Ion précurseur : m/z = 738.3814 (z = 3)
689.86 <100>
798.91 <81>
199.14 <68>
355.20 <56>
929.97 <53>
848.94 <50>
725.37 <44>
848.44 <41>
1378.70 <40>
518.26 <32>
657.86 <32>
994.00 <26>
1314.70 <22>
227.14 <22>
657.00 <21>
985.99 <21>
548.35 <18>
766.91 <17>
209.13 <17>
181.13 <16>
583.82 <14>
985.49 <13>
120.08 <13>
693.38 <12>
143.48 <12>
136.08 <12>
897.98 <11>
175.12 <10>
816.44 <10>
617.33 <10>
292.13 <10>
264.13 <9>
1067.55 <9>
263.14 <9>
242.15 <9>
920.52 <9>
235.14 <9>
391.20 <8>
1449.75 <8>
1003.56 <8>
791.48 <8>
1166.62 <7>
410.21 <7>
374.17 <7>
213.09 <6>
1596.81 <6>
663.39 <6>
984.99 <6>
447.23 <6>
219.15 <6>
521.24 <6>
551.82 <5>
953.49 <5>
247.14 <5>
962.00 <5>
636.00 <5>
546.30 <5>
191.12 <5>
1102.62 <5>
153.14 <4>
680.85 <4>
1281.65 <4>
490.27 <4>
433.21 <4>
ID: (+42.01)-AIQYVFAPDVM(+15.99)EKDFLLR (75%)
Neutral mass: 2212.122 Da
Peak assignments:
120.08	imm. F
136.08	imm. Y
175.12	y1
199.14	a2
209.13	b2-H2O
213.09	int(PD)
219.15	int(VF-CO)
227.14	b2
235.14	int(YV-CO)
242.15	int(IQ)
247.14	int(VF)
263.14	int(YV)
264.13	int(QY-CO)
292.13	int(QY)
355.20	b3
391.20	int(QYV)
410.21	int(YVF)
490.27	a4
518.26	b4
548.35	y4
551.82	y9-CH4SO++
583.82	y9++
617.33	b5
657.86	y11-CH4SO++
663.39	y5
680.85	y11-H2O++
689.86	y11++
693.38	y12-CH4SO++
725.37	y12++
766.91	y13-CH4SO++
791.48	y6
798.91	y13++
816.44	y14-CH4SO++
848.44	y14++
848.94	y14++ isotope
897.98	y15-CH4SO++
920.52	y7
929.97	y15++
962.00	y16-CH4SO++
984.99	y16-H2O++
985.49	y16-NH3++
985.99	y16-NH3++ isotope
994.00	y16++
1003.56	y8-CH4SO
1067.55	y8
1102.62	y9-CH4SO
1166.62	y9
1281.65	y10
1314.70	y11-CH4SO
1378.70	y11
1449.75	y12
1596.81	y13

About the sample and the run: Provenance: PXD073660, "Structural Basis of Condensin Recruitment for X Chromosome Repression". The sample was prepared from Caenorhabditis elegans. The sample: treatment: BS3 cross-linking; dose: 0.5 mM BS3; extract: in-gel trypsin digest of cross-linked bands. The digesting enzyme was trypsin. Instrument: Orbitrap Ascend.